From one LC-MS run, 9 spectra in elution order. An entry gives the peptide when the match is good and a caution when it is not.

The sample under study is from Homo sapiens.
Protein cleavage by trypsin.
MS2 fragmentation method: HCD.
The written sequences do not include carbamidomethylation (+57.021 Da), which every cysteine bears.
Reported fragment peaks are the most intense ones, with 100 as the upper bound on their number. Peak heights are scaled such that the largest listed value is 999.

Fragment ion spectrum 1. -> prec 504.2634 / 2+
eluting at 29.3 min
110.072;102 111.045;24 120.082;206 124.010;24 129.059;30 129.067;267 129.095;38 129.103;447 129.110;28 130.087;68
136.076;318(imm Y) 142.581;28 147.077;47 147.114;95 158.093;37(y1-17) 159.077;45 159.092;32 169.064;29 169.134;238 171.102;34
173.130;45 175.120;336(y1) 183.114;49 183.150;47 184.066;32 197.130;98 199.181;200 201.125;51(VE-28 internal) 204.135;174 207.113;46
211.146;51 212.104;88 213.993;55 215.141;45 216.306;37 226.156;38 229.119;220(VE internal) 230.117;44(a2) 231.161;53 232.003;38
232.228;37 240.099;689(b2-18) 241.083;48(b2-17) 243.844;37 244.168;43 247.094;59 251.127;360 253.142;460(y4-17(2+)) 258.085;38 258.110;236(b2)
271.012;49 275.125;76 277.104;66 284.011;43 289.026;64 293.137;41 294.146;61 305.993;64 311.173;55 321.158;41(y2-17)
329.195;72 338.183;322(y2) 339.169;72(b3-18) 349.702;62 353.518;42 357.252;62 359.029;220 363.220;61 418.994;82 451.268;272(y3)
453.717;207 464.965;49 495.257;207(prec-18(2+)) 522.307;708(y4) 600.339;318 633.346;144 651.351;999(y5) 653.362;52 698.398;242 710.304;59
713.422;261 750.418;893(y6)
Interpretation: Q[Deamidated]QVEALYR
Match probability: 65%
Alternatives: QQ[Deamidated]VEALYR - 35%
The site of the modification is ambiguous.

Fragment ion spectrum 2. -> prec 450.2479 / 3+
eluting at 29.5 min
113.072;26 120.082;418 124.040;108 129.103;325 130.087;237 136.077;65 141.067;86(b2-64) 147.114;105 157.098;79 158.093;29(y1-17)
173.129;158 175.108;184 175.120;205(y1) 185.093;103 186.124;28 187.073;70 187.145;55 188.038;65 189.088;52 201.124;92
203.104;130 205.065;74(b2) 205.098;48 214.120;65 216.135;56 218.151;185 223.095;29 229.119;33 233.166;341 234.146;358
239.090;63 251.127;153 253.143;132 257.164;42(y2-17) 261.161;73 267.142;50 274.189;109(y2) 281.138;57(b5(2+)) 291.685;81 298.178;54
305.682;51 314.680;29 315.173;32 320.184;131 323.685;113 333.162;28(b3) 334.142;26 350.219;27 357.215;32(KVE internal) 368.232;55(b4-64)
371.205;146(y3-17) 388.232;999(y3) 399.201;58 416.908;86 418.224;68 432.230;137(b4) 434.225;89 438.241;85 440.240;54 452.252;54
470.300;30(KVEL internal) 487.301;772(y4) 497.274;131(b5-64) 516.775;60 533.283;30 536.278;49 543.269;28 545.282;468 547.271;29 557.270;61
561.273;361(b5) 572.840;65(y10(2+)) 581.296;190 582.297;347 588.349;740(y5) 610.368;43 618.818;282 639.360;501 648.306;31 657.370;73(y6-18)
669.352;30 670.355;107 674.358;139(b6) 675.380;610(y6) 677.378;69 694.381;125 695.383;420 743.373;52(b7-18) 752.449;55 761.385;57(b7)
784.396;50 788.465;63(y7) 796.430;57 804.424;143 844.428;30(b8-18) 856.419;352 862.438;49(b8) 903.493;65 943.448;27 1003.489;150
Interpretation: GM[Oxidation]KVELSTVNVR
Match probability: 99%
Alternatives: none found
Theoretical neutral mass: 1347.7180 Da
Bond coverage: 10 of 11

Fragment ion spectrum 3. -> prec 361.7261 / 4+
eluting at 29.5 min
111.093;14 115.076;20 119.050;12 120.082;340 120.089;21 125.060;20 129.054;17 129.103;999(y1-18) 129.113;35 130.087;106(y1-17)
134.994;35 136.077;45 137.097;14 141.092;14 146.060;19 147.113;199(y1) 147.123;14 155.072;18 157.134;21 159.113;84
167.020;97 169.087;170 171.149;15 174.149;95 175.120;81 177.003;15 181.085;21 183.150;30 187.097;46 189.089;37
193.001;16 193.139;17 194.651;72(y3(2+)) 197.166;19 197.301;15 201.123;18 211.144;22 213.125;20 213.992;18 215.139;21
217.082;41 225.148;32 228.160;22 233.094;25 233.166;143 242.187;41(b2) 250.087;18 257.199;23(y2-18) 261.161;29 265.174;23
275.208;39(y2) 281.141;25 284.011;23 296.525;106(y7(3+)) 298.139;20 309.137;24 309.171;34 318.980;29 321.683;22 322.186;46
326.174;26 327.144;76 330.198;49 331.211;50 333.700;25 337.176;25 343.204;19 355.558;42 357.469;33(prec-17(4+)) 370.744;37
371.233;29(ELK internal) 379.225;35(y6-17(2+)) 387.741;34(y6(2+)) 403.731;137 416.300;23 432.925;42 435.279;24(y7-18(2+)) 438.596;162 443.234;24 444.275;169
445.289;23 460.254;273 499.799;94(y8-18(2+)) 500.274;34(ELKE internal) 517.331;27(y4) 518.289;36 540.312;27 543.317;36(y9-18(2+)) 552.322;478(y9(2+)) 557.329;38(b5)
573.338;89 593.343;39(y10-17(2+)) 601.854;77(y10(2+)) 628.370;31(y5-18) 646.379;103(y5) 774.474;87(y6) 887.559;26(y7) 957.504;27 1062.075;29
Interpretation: LKVSELKEELKK
Match probability: 99%
Alternatives: none found
Theoretical neutral mass: 1442.8708 Da
Bond coverage: 9 of 11

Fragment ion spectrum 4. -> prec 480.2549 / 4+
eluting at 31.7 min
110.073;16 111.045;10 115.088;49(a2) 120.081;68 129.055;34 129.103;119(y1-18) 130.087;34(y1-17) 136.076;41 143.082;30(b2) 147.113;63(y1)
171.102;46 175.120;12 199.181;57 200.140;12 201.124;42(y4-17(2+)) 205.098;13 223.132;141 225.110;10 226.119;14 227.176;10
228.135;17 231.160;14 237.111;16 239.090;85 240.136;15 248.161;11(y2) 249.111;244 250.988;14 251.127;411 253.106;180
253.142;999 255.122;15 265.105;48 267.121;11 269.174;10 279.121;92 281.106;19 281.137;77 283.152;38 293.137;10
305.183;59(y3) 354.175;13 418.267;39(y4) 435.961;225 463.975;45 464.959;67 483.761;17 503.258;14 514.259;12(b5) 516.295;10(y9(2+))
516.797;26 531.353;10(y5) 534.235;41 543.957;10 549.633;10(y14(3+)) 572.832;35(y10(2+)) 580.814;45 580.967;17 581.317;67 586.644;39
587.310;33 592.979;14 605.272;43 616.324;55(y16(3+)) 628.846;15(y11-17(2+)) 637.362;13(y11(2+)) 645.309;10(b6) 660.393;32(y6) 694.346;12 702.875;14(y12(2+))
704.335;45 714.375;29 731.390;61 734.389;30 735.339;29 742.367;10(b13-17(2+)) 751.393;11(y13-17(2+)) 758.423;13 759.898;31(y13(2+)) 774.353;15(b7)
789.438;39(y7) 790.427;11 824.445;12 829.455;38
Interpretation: AAEKNMEINKEELLGTK
Match probability: 90%
Alternatives: none found
Theoretical neutral mass: 1916.9877 Da
Bond coverage: 15 of 16

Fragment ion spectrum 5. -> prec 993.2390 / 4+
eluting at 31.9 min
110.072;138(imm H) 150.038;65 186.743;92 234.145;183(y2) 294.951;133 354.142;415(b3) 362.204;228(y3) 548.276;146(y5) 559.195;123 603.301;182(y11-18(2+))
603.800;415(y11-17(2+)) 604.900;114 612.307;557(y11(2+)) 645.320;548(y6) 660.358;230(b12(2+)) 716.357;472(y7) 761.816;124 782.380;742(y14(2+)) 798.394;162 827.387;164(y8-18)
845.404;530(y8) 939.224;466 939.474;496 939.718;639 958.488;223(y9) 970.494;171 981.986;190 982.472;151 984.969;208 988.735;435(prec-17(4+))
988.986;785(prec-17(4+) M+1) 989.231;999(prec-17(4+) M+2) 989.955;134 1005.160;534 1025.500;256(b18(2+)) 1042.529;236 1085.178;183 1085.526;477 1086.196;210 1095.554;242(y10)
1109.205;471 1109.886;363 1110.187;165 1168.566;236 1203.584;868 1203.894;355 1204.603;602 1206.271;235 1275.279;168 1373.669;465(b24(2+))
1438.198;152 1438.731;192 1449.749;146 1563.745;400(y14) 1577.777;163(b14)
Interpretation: SEHLSVRPQTALEENETQKEVPQDQHLEAPADQSK via the M+1 peak
Match probability: 90%
Alternatives: none found
Theoretical neutral mass: 3967.9148 Da
Bond coverage: 14 of 34

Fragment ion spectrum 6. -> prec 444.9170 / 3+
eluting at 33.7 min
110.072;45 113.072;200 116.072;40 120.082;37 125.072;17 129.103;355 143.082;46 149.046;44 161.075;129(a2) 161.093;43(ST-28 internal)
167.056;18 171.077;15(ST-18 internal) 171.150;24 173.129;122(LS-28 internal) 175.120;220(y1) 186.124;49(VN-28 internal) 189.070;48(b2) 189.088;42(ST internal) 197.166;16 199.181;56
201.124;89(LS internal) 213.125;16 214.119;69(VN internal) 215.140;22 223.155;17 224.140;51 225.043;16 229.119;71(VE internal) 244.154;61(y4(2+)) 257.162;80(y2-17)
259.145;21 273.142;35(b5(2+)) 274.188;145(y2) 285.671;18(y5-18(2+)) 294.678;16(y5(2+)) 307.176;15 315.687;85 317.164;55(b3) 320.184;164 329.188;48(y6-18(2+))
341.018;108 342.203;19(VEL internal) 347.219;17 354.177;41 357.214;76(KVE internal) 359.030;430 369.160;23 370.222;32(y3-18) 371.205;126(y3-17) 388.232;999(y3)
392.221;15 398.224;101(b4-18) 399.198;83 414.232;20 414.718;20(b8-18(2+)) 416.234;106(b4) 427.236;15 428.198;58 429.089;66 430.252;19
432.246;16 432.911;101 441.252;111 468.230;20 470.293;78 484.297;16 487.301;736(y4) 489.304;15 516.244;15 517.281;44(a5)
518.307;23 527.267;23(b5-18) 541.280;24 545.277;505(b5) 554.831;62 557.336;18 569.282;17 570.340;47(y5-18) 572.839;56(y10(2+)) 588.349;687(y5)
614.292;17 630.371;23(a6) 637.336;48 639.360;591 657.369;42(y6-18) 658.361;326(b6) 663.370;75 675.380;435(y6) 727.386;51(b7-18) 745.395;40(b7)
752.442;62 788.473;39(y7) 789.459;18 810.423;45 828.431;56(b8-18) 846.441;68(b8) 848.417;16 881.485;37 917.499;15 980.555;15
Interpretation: GMKVELSTVNVR
Match probability: 99%
Alternatives: none found
Theoretical neutral mass: 1331.7231 Da
Bond coverage: 10 of 11

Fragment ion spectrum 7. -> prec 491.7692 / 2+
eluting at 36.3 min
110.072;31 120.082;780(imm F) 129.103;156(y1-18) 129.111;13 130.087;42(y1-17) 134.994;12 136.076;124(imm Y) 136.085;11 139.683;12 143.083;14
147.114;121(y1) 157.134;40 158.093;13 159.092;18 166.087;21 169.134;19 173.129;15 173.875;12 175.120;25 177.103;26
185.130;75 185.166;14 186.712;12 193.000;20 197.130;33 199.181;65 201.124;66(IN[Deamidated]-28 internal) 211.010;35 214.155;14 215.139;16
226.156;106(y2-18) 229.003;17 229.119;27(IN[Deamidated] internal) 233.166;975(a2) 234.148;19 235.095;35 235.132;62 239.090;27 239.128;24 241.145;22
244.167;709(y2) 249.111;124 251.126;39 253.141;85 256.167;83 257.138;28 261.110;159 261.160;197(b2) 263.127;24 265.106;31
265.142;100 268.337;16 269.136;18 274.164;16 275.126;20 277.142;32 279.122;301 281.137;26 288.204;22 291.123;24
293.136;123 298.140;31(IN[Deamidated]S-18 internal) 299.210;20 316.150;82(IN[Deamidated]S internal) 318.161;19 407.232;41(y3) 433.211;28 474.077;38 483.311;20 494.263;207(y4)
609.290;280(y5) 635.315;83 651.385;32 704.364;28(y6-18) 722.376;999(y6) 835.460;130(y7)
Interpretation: FIIN[Deamidated]SYPK
Match probability: 99%
Alternatives: none found
Theoretical neutral mass: 981.5171 Da
Bond coverage: 7 of 7

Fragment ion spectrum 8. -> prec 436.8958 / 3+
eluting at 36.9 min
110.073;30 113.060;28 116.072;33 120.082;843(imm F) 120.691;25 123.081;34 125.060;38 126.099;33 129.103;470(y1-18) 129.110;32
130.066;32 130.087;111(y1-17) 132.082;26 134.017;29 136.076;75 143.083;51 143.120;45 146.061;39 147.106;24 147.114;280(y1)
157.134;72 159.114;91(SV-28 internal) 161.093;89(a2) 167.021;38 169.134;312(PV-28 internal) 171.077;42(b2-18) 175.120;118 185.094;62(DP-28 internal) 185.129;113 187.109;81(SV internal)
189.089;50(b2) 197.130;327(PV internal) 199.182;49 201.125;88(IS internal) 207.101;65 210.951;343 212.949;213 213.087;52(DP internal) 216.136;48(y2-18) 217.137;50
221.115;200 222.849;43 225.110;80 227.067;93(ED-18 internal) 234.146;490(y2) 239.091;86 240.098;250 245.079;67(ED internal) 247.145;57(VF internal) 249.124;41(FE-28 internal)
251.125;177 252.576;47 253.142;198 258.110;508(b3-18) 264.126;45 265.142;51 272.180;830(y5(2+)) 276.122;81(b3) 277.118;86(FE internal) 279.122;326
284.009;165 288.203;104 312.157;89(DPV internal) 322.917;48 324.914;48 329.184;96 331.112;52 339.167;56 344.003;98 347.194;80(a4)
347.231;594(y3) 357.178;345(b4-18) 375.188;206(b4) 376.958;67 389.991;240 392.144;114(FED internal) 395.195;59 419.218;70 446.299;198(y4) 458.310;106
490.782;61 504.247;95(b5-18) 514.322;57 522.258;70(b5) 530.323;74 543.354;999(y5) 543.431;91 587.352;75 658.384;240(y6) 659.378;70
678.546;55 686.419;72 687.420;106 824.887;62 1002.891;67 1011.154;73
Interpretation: TSSVFEDPVISK
Match probability: 99%
Alternatives: none found
Theoretical neutral mass: 1307.6609 Da
Bond coverage: 10 of 11

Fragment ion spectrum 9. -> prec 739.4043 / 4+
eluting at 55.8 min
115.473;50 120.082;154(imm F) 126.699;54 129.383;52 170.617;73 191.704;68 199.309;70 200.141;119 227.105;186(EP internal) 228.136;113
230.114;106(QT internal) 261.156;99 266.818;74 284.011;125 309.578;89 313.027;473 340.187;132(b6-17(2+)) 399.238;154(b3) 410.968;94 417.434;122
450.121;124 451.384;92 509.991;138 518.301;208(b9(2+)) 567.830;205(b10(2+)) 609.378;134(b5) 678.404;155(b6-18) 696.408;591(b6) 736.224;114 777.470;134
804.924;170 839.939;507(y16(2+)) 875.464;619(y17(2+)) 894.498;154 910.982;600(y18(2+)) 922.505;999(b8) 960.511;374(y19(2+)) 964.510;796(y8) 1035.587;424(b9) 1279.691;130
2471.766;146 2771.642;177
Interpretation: RIEPLSPELVAAASAVADSLPFDKQTTK
Match probability: 90%
Alternatives: none found
Theoretical neutral mass: 2953.5761 Da
Bond coverage: 9 of 27